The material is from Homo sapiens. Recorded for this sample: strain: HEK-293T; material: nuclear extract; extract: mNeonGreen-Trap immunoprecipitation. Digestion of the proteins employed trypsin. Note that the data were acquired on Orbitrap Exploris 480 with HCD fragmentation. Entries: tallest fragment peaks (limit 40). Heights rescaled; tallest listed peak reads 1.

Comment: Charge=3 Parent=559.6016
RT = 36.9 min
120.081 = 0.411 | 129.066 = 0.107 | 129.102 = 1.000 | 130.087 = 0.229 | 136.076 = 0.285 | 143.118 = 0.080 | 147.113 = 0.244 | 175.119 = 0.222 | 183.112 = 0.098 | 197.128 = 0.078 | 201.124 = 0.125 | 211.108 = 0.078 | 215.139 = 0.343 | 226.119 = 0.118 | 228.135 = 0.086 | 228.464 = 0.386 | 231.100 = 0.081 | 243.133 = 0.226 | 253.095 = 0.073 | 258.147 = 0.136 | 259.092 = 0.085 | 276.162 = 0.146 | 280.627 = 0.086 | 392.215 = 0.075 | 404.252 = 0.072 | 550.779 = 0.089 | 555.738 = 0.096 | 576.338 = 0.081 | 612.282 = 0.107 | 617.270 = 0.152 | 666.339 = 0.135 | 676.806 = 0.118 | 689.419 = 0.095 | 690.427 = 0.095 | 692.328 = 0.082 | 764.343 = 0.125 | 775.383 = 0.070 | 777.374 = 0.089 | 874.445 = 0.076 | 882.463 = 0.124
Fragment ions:
- y1-H2O, 129.102
- immonium F, 120.081
- immonium Y, 136.076
- y1, 147.113
- y1-NH3, 130.087
- b5-H2O, 617.270
- y4(2+), 276.162
- y2-H2O, 258.147
- y5, 666.339
- b6-H2O, 764.343
- y6-NH3, 777.374
- b4-H2O(2+), 280.627
- b2, 259.092
- a2, 231.100
- y3, 404.252
Assignment: EEYRGFTQDFKEK, highly likely
PTMs: none
Elemental formula: C75H109N19O25
Monoisotopic mass: 1675.7842 Da
Explained intensity: 51%
Source protein: U4/U6.U5 tri-snRNP-associated protein 1 (SART1, O43290)
Location: 689-701
Order taken from the database: Y3-Q8, K11-E12